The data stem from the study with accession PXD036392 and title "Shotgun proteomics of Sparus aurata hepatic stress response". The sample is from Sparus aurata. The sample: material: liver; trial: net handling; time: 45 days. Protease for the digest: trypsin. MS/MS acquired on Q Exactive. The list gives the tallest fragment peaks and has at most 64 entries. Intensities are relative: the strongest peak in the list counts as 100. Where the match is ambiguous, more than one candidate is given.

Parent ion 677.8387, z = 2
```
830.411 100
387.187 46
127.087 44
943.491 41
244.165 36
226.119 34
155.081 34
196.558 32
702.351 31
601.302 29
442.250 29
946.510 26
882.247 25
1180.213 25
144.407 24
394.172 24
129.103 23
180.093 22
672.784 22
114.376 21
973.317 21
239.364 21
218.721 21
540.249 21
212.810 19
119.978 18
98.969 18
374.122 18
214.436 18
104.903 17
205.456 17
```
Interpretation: GPAGELGATGPTGNR, fairly confident, 90%
PTMs: none
Calculated monoisotopic mass: 1353.6637 Da
Intensity explained: 38%
Precursor neutral mass: 1353.663 Da
Order not fixed by the main ion series: G1-P2, G4-E5, G7-A8, G10-R15
Labelled peaks: {"127.087": "a2", "155.081": "b2", "226.119": "b3", "394.172": "b5-18", "601.302": "y6", "702.351": "y7", "830.411": "y9", "943.491": "y10"}